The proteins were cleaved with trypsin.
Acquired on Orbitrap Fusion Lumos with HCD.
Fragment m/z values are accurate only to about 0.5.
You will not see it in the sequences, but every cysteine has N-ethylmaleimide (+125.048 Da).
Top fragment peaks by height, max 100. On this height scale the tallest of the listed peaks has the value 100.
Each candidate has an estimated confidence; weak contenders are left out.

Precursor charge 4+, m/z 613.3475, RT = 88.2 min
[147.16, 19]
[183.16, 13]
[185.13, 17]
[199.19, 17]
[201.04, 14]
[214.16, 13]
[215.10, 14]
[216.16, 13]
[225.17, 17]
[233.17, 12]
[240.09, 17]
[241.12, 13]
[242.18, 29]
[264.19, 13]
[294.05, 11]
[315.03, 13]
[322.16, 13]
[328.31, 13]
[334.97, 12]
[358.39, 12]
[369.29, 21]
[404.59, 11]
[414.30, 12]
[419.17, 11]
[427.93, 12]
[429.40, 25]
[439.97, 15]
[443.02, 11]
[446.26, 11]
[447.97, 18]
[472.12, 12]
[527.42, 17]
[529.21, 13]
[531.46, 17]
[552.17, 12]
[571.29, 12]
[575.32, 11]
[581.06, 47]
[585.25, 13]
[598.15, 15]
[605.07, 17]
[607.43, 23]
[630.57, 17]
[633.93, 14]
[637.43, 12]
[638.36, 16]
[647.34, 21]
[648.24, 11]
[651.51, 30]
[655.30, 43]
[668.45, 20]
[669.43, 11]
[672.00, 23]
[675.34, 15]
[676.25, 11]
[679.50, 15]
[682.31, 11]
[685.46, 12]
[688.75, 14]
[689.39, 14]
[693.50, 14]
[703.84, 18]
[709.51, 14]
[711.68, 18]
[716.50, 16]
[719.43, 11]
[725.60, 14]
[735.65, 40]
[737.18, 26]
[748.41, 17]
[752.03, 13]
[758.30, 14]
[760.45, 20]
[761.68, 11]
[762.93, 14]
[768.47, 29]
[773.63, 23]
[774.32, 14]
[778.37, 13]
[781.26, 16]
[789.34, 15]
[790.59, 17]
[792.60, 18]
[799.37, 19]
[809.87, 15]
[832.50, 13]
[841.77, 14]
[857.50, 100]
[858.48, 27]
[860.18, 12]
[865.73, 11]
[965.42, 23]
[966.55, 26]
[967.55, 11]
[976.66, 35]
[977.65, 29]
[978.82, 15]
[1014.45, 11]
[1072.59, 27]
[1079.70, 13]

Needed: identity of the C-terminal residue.
K, that is, lysine.

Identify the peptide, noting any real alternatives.
IQKEPTAVLKDEAM(ox)VLHLTLGK [firm, 99%]

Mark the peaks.
- y1, 147.16
- y5, 531.46
- y6, 668.45
- y12^2, 672.00
- y13^2, 735.65
- y14^2, 792.60
- y18^2, 976.66
- b2, 242.18
- b7, 768.47
- a2, 214.16
- y6+i, 669.43

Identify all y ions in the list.
y1, y5, y6, y12, y13, y14 and y18.